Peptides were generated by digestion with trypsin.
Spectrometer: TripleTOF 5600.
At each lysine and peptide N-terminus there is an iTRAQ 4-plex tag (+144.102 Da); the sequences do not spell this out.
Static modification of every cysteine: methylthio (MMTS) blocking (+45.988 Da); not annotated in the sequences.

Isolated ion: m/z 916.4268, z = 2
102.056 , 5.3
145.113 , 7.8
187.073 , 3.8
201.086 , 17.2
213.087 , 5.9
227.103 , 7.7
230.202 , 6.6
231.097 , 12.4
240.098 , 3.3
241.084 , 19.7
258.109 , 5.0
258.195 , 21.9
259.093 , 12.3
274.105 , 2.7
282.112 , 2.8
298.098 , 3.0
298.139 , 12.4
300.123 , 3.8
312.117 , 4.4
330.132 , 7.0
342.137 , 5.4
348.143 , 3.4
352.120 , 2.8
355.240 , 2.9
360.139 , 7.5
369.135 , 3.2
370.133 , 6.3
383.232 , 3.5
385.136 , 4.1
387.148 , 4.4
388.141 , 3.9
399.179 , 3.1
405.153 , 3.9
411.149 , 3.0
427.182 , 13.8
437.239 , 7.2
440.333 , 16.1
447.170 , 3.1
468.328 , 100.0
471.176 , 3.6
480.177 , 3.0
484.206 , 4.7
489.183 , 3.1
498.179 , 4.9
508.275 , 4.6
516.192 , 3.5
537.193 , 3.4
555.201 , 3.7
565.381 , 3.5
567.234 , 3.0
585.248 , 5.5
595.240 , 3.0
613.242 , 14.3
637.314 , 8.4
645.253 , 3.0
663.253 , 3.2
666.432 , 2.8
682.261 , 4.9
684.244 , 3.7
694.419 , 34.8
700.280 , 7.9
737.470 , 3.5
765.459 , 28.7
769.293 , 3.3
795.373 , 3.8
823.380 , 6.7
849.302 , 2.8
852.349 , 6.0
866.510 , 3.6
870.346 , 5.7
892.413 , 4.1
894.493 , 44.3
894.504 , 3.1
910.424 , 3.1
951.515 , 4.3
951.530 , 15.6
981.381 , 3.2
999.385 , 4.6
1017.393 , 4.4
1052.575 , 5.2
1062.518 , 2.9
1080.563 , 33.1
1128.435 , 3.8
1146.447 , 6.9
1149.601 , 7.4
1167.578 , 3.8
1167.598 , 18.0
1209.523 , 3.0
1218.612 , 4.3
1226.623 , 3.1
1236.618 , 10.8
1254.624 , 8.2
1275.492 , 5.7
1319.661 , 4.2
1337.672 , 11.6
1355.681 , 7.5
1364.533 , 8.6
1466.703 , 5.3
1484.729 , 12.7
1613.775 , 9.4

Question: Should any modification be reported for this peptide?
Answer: No modifications to list.

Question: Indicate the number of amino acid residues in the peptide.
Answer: It has 16 residues.

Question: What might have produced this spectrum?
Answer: LPLPEAEGESSTEEEA
Posterior probability: 0.99

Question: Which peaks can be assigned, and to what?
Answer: 102.056 = imm E; 201.086 = y(2)-H2O; 213.087 = internal TE-H2O; 227.103 = internal PE; 230.202 = a(1); 231.097 = internal TE; 240.098 = internal AEG-H2O; 241.084 = internal EE-H2O; 258.109 = internal AEG; 258.195 = b(1); 259.093 = internal EE; 274.105 = internal GES; 298.139 = internal PEA; 330.132 = y(3)-H2O; 348.143 = y(3); 355.240 = b(2); 360.139 = internal TEE; 387.148 = internal EAEG; 427.182 = internal PEAE; 437.239 = internal PLPE; 440.333 = a(3); 447.170 = internal STEE; 468.328 = b(3); 484.206 = internal PEAEG; 489.183 = internal TEEE; 508.275 = internal PLPEA; 565.381 = b(4); 613.242 = internal PEAEGE; 637.314 = internal PLPEAE; 666.432 = a(5); 694.419 = b(5); 737.470 = a(6); 765.459 = b(6); 866.510 = a(7); 894.504 = b(7); 951.530 = b(8); 1052.575 = a(9); 1080.563 = b(9); 1149.601 = b(10)-H2O; 1167.598 = b(10); 1236.618 = b(11)-H2O; 1254.624 = b(11); 1337.672 = b(12)-H2O; 1355.681 = b(12); 1364.533 = y(13); 1466.703 = b(13)-H2O; 1484.729 = b(13); 1613.775 = b(14)

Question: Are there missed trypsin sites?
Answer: Missed sites: 0.

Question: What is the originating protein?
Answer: RNA-binding protein Hfq (hfq, A0A2W1KGE5), residues 73 to 88.

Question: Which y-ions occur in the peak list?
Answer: y3 and y13.

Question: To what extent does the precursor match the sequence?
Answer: The calculated m/z is 916.4319, so the error is -5.6 ppm.